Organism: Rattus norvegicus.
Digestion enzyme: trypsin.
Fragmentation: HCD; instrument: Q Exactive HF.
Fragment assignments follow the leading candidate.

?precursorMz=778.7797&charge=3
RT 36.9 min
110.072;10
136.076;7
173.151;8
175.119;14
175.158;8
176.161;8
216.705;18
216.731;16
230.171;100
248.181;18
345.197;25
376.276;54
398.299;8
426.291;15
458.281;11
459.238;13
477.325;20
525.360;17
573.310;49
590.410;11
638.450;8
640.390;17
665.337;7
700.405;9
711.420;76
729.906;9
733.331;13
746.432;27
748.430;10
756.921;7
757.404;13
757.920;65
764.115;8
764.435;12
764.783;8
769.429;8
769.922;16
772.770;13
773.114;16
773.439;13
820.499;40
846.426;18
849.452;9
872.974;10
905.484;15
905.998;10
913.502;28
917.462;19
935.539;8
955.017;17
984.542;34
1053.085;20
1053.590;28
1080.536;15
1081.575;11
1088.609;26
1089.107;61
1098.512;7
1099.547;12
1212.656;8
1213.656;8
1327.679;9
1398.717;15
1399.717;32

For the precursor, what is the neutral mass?
It comes to 2333.317 Da, via (m/z − 1.00728) × 3.

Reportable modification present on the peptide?
Yes: a TMT 6/10/11-plex tag on the N-terminus, carbamidomethylation on C5, a TMT 6/10/11-plex tag on K7 and a TMT 6/10/11-plex tag on K14.

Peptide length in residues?
Its length is 14 residues.

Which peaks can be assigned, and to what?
[(230.17, "intact tag"), (711.42, "y8++"), (757.92, "b9++"), (376.28, "y1+"), (820.50, "y5+"), (913.50, "b6+"), (525.36, "b3+"), (955.02, "y12++"), (773.11, "precursor-NH3+++"), (426.29, "b2+"), (905.48, "y11++"), (772.77, "precursor-H2O+++"), (590.41, "y3+"), (872.97, "b11++"), (700.41, "b8++"), (638.45, "b4+"), (398.30, "a2+"), (935.54, "y6+")]

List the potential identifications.
1) [TMT6plex]-PVVIC[Carbamidomethyl]DK[TMT6plex]EDTETIK[TMT6plex] | 98%

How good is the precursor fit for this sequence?
Expected m/z 778.7780; deviation +2.2 ppm.

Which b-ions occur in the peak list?
b2, b3, b4, b6, b8, b9 and b11.

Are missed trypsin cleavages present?
Count: 1. Location: after K7.

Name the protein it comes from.
Glutamine--fructose-6-phosphate aminotransferase [isomerizing] 1 (Gfpt1, P82808), residues 616 to 629.